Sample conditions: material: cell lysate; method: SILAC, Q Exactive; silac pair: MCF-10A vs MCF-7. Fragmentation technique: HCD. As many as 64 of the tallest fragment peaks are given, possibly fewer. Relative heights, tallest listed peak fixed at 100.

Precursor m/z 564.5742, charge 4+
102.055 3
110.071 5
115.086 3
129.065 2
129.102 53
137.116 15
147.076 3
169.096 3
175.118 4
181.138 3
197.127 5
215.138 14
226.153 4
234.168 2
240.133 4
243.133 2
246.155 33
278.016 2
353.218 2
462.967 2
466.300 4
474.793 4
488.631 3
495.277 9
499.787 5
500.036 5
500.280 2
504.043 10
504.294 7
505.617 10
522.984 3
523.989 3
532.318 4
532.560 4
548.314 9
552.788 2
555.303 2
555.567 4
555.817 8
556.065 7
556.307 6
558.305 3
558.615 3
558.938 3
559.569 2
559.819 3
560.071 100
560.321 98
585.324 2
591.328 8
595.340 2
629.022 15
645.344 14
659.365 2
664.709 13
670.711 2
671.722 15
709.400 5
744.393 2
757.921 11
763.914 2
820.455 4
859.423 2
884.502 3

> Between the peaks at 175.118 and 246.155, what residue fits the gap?
Gap: 71.037 | Match: alanine (A) | Residue mass: 71.037

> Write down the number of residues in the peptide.
19 residues long.

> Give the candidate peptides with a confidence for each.
EIKLEKPKGKDSKKERDAR 0.99

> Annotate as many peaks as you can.
175.12 = y1, 246.16 = y2, 495.28 = y8++, 552.79 = y9++, 645.34 = y11++, 709.40 = y12++, 757.92 = y13++, 505.62 = y13+++, 548.31 = y14+++, 591.33 = y15+++, 629.02 = y16+++, 671.72 = y17+++, 504.04 = y17++++, 243.13 = b2, 670.71 = b17+++, 884.50 = y7-H2O, 353.22 = b3-H2O, 466.30 = b4-H2O, 595.34 = b5-H2O, 474.79 = b8-H2O++, 102.06 = a1, 215.14 = a2, 560.07 = parent-H2O++++, 560.32 = parent-NH3++++, 226.15 = internal KP, 504.29 = y17++++ 13C